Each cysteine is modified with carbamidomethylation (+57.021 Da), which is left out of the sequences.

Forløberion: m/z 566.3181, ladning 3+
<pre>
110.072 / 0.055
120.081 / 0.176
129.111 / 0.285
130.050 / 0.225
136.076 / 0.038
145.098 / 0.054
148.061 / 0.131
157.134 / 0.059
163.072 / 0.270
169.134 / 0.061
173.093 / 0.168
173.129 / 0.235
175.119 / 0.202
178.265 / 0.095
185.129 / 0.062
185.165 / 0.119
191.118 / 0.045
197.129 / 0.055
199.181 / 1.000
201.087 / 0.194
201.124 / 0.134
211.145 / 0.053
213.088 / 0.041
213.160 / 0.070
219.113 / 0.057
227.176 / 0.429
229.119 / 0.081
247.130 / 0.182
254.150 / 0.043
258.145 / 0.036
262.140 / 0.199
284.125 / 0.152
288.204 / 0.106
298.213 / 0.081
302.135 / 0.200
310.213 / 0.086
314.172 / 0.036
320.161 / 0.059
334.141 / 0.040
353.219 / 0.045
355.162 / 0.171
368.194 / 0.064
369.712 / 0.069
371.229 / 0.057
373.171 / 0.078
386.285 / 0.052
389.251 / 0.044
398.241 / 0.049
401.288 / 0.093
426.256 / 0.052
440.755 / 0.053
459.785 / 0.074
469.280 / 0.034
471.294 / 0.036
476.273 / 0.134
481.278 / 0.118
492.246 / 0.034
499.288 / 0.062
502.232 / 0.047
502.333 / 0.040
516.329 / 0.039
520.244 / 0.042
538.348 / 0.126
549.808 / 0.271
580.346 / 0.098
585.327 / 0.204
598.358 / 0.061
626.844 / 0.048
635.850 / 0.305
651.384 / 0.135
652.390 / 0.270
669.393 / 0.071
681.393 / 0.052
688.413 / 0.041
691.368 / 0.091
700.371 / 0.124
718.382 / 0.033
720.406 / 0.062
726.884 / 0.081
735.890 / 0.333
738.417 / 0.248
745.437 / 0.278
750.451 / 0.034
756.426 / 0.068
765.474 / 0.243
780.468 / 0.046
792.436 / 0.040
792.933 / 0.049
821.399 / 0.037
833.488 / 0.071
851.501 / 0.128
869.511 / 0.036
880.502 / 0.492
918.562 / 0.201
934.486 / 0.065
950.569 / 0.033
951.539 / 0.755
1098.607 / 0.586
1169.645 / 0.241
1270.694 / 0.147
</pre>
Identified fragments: 199.181 -> a2; 951.539 -> y8; 1098.607 -> y9; 880.502 -> y7; 227.176 -> b2; 735.890 -> y13^2; 635.850 -> y11^2; 549.808 -> y9^2; 652.390 -> y5; 765.474 -> y6; 1169.645 -> y10; 585.327 -> y10^2; 175.119 -> y1; 302.135 -> internal AET; 201.087 -> internal AE; 120.081 -> Imm-F; 173.093 -> internal TA; 284.125 -> internal AET-H2O; 1270.694 -> y11; 201.124 -> internal DI-CO; 476.273 -> y8^2; 538.348 -> y4; 700.371 -> y12^2; 288.204 -> y2; 401.288 -> y3; 691.368 -> y12-H2O^2; 726.884 -> y13-H2O^2; 298.213 -> b3; 229.119 -> internal DI; 373.171 -> internal AETA; 185.129 -> internal LA; 157.134 -> internal LA-CO; 320.161 -> internal TAF; 219.113 -> internal AF; 110.072 -> Imm-H; 145.098 -> internal TA-CO; 440.755 -> y7^2; 792.933 -> y14^2 13C; 626.844 -> y11-H2O^2; 191.118 -> internal AF-CO; 334.141 -> internal FAD; 792.436 -> y14^2; 314.172 -> internal LAE
Suggested sequence: LLAETAFADINHLLR
Confidence: 99%
Calculated monoisotopic mass: 1695.9308 Da
Precursor error: +1.0 ppm
Intensity explained: 61%
Bonds covered: 14 of 14
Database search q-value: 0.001
Species: Rhizobium etli
Neutral mass: 1695.932 Da
Order taken from the database: none

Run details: The biological material was derived from Rhizobium etli CFN 42. Recorded for this sample: strain: CFN42; material: free-living cells; setting: free-living culture; time: 6 h growth; medium: minimal medium with ammonium chloride and succinate. The proteins had been digested by trypsin. Mass spectrometer: LTQ. Fragmentation method: HCD.